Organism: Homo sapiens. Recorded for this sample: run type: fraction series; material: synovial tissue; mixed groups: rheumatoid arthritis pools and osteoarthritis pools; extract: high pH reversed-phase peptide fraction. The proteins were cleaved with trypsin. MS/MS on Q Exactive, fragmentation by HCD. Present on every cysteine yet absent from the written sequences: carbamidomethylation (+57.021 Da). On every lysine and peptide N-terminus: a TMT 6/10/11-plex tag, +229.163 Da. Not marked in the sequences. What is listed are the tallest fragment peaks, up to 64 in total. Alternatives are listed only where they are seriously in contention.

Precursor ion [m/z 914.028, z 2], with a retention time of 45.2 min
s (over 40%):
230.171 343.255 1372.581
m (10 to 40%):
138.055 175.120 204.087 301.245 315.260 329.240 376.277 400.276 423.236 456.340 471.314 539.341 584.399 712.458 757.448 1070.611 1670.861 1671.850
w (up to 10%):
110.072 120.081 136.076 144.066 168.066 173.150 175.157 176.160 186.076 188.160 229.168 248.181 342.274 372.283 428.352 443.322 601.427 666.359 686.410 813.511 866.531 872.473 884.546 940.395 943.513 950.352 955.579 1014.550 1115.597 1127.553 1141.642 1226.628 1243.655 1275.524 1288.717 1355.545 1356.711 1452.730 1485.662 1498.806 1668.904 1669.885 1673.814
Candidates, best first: {"VAALQTAADAFYK": "near certain, 99%"}
Molecular formula: C79[13C]8H137N17[15N]2O23 | Intensity explained: 56% | Bonds covered: 12 of 12 | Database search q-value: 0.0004 | Neutral mass: 1826.041 Da
Ion assignments:
ion	m/z
immonium F	120.08
immonium Y	136.08
intact tag	230.17
a1	301.25
b1	329.24
a2	372.28
y1	376.28
b2	400.28
a3	443.32
b3	471.31
y2	539.34
b4	584.40
y3	686.41
b5	712.46
y4	757.45
b6	813.51
b7-H2O	866.53
y5	872.47
b7	884.55
y6	943.51
b8	955.58
y7	1014.55
b9	1070.61
y8	1115.60
b10	1141.64
y9-NH3	1226.63
y9	1243.66
b11	1288.72
y12	1498.81
Likely interfering peptide: IIPGFMCQGGDFTR, 2+, precursor 914.46. Ions: y1 175.12, y3 423.24, b2 456.34, y8 940.40, y11 1275.52, y12 1372.58, y13 1485.66